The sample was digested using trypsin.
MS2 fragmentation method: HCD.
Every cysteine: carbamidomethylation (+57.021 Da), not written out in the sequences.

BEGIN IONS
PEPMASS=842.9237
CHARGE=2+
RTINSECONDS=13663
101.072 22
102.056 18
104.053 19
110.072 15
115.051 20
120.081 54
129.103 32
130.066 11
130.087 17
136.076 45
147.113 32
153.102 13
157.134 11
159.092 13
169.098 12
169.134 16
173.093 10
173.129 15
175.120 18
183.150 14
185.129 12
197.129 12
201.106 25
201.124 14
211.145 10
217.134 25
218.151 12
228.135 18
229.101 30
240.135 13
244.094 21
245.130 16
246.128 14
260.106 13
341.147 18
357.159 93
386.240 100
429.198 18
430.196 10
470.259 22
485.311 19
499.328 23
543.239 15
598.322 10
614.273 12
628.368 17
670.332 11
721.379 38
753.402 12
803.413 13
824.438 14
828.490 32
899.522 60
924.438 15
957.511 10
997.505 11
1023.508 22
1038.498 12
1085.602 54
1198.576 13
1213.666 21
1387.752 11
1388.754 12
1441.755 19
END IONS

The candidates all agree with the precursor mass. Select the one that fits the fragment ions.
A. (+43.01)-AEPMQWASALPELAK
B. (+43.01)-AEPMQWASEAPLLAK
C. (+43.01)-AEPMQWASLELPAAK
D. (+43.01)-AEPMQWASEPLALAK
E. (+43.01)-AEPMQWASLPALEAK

C ((+43.01)-AEPMQWASLELPAAK).

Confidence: near certain
Ion assignments: imm. Q at 101.072, imm. E at 102.056, imm. M at 104.053, b1 at 115.051, y1-H2O at 129.103, y1-NH3 at 130.087, y1 at 147.113, imm. W at 159.092, y2-NH3 at 201.124, y2 at 218.151, internal-PAA at 240.135, b2 at 244.094, b3 at 341.147, internal-PMQ at 357.159, y4 at 386.240, y5 at 499.328, internal-PMQW at 543.239, internal-PMQWA at 614.273, y6 at 628.368, y13^2 at 721.379, y8 at 828.490, y9 at 899.522, y10 at 1085.602, y11 at 1213.666, y13 at 1441.755